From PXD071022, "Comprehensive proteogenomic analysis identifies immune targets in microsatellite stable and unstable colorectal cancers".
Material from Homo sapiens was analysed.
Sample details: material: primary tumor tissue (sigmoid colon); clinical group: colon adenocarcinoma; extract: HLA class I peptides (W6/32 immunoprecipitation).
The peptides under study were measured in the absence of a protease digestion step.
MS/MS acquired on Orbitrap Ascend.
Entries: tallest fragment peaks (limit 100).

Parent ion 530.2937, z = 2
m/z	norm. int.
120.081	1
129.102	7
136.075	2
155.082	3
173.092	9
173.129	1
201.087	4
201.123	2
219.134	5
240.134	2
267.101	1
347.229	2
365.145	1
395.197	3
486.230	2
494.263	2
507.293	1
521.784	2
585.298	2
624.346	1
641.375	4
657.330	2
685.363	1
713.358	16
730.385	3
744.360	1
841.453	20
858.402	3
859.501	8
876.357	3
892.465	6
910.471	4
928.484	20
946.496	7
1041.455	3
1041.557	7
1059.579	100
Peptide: AEERVQKSL (99%)
Formula: C44H78N14O16; Theoretical neutral mass: 1058.5720 Da; Precursor error: +0.8 ppm; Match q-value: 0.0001; Protein's organism: Homo sapiens; Neutral mass: 1058.573 Da
Fragment assignments: 173.092 is a(2)+, 201.087 is b(2)+, 201.123 is y(2)-H2O+, 219.134 is y(2)+, 347.229 is y(3)+, 486.230 is b(4)+, 521.784 is p-NH3++, 585.298 is b(5)+, 685.363 is a(6)+, 713.358 is b(6)+, 841.453 is b(7)+, 859.501 is y(7)+, 910.471 is b(8)-H2O+, 928.484 is b(8)+, 1059.579 is p+
Probably mixed in: AENSYVKM(ox)T, 2+, precursor 529.75. Ions: 267.101 is y(2)+, 395.197 is y(3)+, 494.263 is y(4)+, 657.330 is y(5)+, 744.360 is y(6)+, 858.402 is y(7)+